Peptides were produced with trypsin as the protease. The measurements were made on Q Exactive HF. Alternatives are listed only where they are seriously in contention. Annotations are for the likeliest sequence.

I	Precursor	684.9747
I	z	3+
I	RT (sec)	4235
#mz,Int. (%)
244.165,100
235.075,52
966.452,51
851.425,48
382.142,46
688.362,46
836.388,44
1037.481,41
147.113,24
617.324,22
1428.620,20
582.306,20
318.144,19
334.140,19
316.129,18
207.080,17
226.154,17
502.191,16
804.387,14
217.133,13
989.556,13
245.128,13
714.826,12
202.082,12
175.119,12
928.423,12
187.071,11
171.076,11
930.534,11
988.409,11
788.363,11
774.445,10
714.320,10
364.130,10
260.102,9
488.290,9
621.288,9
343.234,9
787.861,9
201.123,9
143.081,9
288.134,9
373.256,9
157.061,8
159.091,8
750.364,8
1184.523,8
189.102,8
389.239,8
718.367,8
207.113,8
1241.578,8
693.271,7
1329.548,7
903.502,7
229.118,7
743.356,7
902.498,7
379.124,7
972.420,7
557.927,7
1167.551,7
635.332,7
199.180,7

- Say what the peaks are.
  y1+ = 147.11, imm. W = 159.09, b2-CH4SO+ = 171.08, a2+ = 207.08, y2-H2O+ = 226.15, b2+ = 235.08, y2+ = 244.17, b3-CH4SO+ = 318.14, y3+ = 343.23, b3-H2O+ = 364.13, b3+ = 382.14, y13+++ = 557.93, y5-H2O+ = 617.32, y10++ = 621.29, y5+ = 635.33, internal-PFWM(ox)D = 693.27, y11++ = 714.32, y11++ iso1 = 714.83, y6+ = 750.36, y12++ = 787.86, y12++ iso1 = 788.36, y13-CH4SO++ = 804.39, y13++ = 836.39, y10+ = 1241.58

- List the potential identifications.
  M(ox)SFPFWM(ox)DTKDYEVPK, probability 0.98
Likely also present: EGFADYAEDVVR [z=2] - y1+ = 175.12, b2+ = 187.07, b3+ = 334.14, y3+ = 373.26, y6+ = 688.36, y7+ = 851.43, y8+ = 966.45, y9+ = 1037.48